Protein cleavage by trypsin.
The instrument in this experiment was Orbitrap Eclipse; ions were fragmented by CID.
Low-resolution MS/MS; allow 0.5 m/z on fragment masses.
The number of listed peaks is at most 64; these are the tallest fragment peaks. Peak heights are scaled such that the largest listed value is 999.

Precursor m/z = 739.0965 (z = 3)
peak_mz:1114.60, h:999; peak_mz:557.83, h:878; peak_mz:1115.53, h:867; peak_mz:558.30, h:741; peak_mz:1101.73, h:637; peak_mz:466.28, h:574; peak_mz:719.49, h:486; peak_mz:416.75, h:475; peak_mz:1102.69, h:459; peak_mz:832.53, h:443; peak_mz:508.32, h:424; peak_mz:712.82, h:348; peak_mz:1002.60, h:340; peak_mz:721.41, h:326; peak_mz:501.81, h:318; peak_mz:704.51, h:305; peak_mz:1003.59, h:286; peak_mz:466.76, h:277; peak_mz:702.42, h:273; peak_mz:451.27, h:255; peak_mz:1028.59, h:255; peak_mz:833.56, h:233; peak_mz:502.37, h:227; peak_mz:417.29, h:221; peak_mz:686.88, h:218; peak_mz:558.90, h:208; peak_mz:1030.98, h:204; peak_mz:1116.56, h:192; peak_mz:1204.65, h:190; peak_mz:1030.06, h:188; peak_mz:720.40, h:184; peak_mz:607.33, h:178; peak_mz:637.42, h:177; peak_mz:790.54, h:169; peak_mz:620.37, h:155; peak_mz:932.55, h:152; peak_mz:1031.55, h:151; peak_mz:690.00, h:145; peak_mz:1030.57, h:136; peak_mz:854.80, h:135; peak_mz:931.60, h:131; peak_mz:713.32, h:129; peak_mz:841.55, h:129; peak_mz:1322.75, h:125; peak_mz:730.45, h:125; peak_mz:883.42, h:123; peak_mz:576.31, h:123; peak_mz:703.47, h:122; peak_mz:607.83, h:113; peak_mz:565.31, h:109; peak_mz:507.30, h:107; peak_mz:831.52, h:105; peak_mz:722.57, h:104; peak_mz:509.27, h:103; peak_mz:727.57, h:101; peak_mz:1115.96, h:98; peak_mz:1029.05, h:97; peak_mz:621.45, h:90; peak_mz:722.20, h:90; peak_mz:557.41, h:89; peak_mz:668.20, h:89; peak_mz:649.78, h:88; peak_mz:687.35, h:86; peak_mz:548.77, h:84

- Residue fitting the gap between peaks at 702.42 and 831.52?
  The two peaks differ by 129.10; this matches glutamate (E), residue mass 129.04.

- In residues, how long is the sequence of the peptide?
  Its length is 15 residues.

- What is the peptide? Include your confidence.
  (tmtpro)-SDIVIVAVPWEGHGK(tmtpro)
Assignment confidence: 99%

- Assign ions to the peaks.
  y1	451.27
b7^2	501.81
b2	507.30
y2	508.32
y2 M+1	509.27
y7^2	557.83
y8^2	607.33
b3	620.37
y4	702.42
y4 M+1	703.47
b4	719.49
b4 M+1	720.40
y5	831.52
b5	832.53
b5 M+1	833.56
b13^2 or y13^2	854.80
b6	931.60
b7	1002.60
b8	1101.73
b8 M+1	1102.69
y7	1114.60
y7 M+1	1115.53

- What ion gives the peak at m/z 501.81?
  The peak at m/z 501.81 is the ion b7^2, which here means the first 7 residues (SDIVIVA), charge 2+.

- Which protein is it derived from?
  NADPH-dependent F420 reductase (KY5_2261c, A0A291Q6D1), residues 91 to 105.

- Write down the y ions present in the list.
  y1, y2, y4, y5, y7 and y8.